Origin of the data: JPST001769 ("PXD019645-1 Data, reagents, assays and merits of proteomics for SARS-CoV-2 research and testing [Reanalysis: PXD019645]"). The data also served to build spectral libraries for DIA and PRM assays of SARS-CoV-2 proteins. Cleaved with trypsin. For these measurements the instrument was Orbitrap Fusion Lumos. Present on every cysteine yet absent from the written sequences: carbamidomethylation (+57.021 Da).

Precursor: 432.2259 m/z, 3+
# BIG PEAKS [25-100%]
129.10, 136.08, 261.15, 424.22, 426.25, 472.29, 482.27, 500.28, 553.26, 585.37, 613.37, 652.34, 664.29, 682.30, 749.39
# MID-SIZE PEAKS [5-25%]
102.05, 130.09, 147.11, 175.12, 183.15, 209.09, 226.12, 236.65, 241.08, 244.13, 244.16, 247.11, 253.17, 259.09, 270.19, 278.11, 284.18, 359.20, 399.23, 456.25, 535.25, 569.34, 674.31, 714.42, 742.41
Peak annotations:
147.11	y1 +K
261.15	y2 +N
424.22	y3 +Y
553.26	y4 +E
682.30	y5 +E
270.19	b2 +LR
399.23	b3 +E
500.28	b4 +T
613.37	b5 +L
742.41	b6 +E
129.10	y1-18
130.09	y1-17
244.13	y2-17
535.25	y4-18
664.29	y5-18
253.17	b2-17
482.27	b4-18
472.29	a4
585.37	a5
714.42	a6
241.08	int(EE-18)
259.09	int(EE)
278.11	int(YN)
102.05	Imm-E
136.08	Imm-Y
Candidate peptides:
1) LRETLEEYNK (almost certain, 99%)
Precursor error: -0.5 ppm
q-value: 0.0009
Measured neutral mass: 1293.656 Da